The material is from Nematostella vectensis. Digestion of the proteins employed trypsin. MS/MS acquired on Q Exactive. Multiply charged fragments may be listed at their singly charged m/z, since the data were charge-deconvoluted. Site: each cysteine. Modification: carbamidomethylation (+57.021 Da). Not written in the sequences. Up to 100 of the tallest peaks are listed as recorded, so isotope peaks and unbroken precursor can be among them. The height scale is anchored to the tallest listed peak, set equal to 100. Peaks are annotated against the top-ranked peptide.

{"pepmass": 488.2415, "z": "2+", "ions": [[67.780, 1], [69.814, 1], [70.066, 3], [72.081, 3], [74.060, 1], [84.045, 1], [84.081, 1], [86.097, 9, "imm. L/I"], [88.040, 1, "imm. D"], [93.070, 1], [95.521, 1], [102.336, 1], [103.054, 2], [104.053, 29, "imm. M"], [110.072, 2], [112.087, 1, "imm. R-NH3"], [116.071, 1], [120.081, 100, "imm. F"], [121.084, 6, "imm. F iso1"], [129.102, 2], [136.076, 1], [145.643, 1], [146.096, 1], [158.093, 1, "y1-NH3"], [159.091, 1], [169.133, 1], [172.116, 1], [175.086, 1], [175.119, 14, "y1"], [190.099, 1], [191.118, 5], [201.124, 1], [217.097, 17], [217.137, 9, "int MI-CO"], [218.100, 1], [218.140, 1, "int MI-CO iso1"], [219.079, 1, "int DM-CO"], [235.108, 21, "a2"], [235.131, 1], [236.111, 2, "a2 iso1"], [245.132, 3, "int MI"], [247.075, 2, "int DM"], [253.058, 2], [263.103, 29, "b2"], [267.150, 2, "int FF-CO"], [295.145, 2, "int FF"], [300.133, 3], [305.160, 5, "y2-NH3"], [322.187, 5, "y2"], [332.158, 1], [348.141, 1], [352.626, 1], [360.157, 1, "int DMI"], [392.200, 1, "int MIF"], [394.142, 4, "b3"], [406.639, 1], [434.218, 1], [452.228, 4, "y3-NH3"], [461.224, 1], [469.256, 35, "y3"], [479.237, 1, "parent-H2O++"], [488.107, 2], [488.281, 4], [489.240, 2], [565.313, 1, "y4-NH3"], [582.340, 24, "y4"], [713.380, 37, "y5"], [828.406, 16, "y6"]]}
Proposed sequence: FDMIFFR (very high, 99%)
Mods: none; Chemical formula: C48H66N10O10S; Intensity explained: 85%; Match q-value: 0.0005; Neutral mass: 974.468 Da